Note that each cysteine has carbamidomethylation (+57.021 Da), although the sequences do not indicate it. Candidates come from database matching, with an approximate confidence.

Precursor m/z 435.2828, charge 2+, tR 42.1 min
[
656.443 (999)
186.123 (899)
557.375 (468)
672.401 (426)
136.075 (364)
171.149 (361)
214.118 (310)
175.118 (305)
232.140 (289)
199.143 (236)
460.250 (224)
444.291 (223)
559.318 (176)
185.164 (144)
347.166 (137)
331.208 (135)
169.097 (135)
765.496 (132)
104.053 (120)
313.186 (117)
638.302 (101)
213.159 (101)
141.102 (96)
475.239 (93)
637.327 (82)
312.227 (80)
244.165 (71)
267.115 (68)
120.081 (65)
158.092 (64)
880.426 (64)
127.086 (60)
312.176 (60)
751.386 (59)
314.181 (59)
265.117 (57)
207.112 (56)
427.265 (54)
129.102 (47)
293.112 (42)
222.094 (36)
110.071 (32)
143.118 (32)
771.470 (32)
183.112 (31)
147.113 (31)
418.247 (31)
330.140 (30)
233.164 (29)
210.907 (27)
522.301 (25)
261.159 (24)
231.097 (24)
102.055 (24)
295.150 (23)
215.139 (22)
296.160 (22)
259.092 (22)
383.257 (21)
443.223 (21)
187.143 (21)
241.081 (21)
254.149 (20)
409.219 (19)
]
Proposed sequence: NVVILGVR - 0.99
Calculated mass: 868.5494 Da
Matched intensity: 56%
Bonds covered: 5 of 7
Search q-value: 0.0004
From protein: LOW QUALITY PROTEIN: MAM and LDL-receptor class A domain-containing protein 2-like (LOC116291549, A0A6P8HPJ0)
Location: 372-379
Order not fixed by the main ion series: N1-V2, G6-V7
Peak assignments: 158.092 = y1-17; 171.149 = VV-28 internal; 175.118 = y1; 185.164 = VI-28 internal; 186.123 = a2; 199.143 = VV internal; 213.159 = VI internal; 214.118 = b2; 296.160 = b3-17; 312.227 = VVI internal; 313.186 = b3; 314.181 = y3-17; 331.208 = y3; 427.265 = y4-17; 444.291 = y4; 557.375 = y5; 656.443 = y6
Another precursor seems to contribute: MYEELYYHR (3+, m/z 435.20): 312.176 = y2; 475.239 = y3; 638.302 = y4; 751.386 = y5; 880.426 = y6

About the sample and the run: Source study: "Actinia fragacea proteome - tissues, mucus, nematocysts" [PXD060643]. The biological material was derived from Actinia fragacea. Experimental condition: material: nematocysts; extract: SDT buffer protein extract, trypsin digest. enzyme=trypsin. The spectra were recorded on Q Exactive HF.